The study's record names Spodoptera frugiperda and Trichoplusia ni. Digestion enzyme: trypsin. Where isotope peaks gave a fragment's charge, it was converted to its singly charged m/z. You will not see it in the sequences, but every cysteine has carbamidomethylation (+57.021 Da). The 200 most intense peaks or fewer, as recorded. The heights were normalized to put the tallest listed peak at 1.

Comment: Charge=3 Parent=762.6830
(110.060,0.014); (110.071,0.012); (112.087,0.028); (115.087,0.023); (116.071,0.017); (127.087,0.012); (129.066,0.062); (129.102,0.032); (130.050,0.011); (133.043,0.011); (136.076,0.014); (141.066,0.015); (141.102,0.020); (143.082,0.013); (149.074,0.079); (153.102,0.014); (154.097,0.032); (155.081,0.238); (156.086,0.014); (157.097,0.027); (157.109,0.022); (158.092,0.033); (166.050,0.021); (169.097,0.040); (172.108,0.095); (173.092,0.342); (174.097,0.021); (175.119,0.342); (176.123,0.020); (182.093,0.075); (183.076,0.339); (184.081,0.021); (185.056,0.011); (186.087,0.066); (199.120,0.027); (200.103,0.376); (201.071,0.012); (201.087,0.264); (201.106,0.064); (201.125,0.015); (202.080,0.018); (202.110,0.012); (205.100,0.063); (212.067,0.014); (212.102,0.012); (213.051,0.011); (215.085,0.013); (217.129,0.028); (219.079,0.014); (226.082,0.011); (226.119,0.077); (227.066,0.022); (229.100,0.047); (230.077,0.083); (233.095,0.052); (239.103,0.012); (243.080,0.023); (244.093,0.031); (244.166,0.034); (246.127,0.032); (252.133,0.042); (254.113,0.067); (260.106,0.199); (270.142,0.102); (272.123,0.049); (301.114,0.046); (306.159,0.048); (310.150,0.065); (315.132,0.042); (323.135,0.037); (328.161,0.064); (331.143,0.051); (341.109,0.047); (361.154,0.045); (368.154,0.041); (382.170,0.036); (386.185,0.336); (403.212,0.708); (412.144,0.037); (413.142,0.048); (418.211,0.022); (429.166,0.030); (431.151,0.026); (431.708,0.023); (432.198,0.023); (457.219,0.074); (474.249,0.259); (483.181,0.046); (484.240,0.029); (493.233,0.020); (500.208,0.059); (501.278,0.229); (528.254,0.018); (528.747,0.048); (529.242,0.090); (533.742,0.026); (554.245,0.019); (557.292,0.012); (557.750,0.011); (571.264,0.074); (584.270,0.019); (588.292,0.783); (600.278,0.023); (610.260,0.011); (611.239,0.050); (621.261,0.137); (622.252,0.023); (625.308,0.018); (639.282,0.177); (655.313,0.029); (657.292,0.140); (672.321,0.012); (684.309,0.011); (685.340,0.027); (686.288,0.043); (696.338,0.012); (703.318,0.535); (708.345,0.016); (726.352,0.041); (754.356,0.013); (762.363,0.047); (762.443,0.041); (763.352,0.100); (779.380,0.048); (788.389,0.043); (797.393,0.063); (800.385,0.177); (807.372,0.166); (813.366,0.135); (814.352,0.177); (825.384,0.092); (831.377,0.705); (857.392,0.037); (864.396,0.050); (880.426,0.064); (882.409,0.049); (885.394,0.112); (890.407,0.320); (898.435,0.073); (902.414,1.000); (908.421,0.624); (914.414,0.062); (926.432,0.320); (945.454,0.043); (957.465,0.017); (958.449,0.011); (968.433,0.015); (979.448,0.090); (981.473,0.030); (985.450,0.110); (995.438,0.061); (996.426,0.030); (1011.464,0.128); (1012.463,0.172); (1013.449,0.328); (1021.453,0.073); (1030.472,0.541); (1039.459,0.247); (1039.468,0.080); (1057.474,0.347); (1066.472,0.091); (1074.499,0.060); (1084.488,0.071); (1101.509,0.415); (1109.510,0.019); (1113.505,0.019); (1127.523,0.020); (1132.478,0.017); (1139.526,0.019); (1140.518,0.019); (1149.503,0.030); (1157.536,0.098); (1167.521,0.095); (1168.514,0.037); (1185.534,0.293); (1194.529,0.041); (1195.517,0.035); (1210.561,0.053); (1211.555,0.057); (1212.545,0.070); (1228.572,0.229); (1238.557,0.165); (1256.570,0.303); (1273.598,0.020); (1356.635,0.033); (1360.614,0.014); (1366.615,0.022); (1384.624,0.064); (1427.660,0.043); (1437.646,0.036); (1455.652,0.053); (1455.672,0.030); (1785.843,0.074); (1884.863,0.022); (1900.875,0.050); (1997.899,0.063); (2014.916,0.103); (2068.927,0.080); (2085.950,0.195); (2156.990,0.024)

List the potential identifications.
EAANDRPATMQAQAQDNAPMR (confidence 99%)

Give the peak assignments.
175.119 y_1, 306.159 y_2, 403.212 y_3, 474.249 y_4, 588.292 y_5, 703.318 y_6, 831.377 y_7, 902.414 y_8, 1030.472 y_9, 1101.509 y_10, 1360.614 y_12, 1785.843 y_16, 1900.875 y_17, 2014.916 y_18, 2085.950 y_19, 2156.990 y_20, 201.087 b_2, 272.123 b_3, 657.292 b_6, 825.384 b_8, 926.432 b_9, 1057.474 b_10, 529.242 b_10++, 1185.534 b_11, 1256.570 b_12, 1384.624 b_13, 1455.652 b_14, 157.109 y_1-H2O, 158.092 y_1-NH3, 386.185 y_3-NH3, 457.219 y_4-NH3, 571.264 y_5-NH3, 686.288 y_6-NH3, 813.366 y_7-H2O, 814.352 y_7-NH3, 885.394 y_8-NH3, 1012.463 y_9-H2O, 1013.449 y_9-NH3, 1084.488 y_10-NH3, 1211.555 y_11-H2O, 1212.545 y_11-NH3, 1997.899 y_18-NH3, 2068.927 y_19-NH3, 183.076 b_2-H2O, 254.113 b_3-H2O, 368.154 b_4-H2O, 483.181 b_5-H2O, 639.282 b_6-H2O, 807.372 b_8-H2O, 908.421 b_9-H2O, 1039.459 b_10-H2O, 1167.521 b_11-H2O, 584.270 b_11-H2O++, 1238.557 b_12-H2O, 1366.615 b_13-H2O, 684.309 b_13-NH3++, 1437.646 b_14-H2O, 173.092 a_2, 797.393 a_8, 898.435 a_9, 1157.536 a_11, 1228.572 a_12, 1356.635 a_13, 1427.660 a_14, 115.087 int. AA-CO, 141.102 int. PA-CO, 143.082 int. AA, 169.097 int. PA, 172.108 int. QA-CO, 186.087 int. AN, 200.103 int. QA, 201.106 int. PM-CO, 202.080 int. ND-CO, 205.100 int. TM-CO, 215.085 int. TM-H2O, 229.100 int. PM, 230.077 int. ND, 233.095 int. TM, 244.093 int. QD, 260.106 int. MQ, 301.114 int. AND, 315.132 int. AQD, 328.161 int. QAQ, 331.143 int. MQA, 361.154 int. TMQ, 600.278 int. PATMQA, 112.087 R-NH3 immonium, 174.097 a_2 M+1, 176.123 y_1 M+1, 184.081 b_2-H2O M+1, 202.110 int. PM-CO M+1, 1168.514 b_11-H2O M+1

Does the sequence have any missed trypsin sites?
Missed cleavages: none.